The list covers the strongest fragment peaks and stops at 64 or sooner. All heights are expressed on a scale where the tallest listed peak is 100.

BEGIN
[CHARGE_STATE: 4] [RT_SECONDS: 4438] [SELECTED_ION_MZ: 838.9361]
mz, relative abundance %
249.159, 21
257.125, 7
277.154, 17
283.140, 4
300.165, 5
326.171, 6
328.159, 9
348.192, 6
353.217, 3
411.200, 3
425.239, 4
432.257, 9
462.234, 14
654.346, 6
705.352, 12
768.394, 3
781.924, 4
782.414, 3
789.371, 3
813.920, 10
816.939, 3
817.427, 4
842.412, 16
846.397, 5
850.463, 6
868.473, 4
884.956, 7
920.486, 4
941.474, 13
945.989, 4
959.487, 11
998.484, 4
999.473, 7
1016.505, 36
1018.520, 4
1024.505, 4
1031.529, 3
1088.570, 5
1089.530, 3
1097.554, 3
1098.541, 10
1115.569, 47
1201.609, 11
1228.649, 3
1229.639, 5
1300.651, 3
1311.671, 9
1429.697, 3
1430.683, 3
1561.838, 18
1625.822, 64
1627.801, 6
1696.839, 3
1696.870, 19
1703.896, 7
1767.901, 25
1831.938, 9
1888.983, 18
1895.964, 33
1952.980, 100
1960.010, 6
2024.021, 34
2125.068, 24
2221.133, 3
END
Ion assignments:
ion	m/z
a2	249.159
internal AGGA	257.125
b2	277.154
internal ANP	283.140
internal PVE	326.171
b3	348.192
internal PVEV	425.239
y3	432.257
b4	462.234
y6	705.352
b7	789.371
y7	842.412
b8	846.397
y8	941.474
b9	959.487
b10-H2O	998.484
b10-NH3	999.473
b10	1016.505
b11-H2O	1097.554
b11-NH3	1098.541
b11	1115.569
y10	1201.609
b12	1228.649
y11	1300.651
y12	1429.697
y14-CH4SO	1561.838
y14	1625.822
y15	1696.870
y16-CH4SO	1703.896
y16	1767.901
y19-CH4SO	1888.983
y18	1895.964
y19	1952.980
y20-CH4SO	1960.010
y20	2024.021
y21	2125.068
y22-NH3	2221.133
Best hit: YLANPETGLGVLTAGGAAAPVEVLM[Oxidation]VHSADREK - 0.99
PTMs: oxidation on M25; Chemical formula: C146H238N40O48S; Monoisotopic mass: 3351.7133 Da; Mass error: +0.6 ppm; Cleavages seen: 22 of 32; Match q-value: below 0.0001; Residues whose order the peaks leave open: Y1-L2, P5-T7, G16-A17, P20-V21, L24-M25, S28-D30, R31-K33

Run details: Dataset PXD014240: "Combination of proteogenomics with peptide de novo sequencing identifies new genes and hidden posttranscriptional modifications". The sample originates from Sordaria macrospora. Experimental condition: strain: R19027 (wild type); genotype: wild type; genome: PRJNA391581; material: mycelium; time: 7 days; medium: BMM liquid medium; method: trypsin digestion, pH 8. The enzyme used for digestion was trypsin.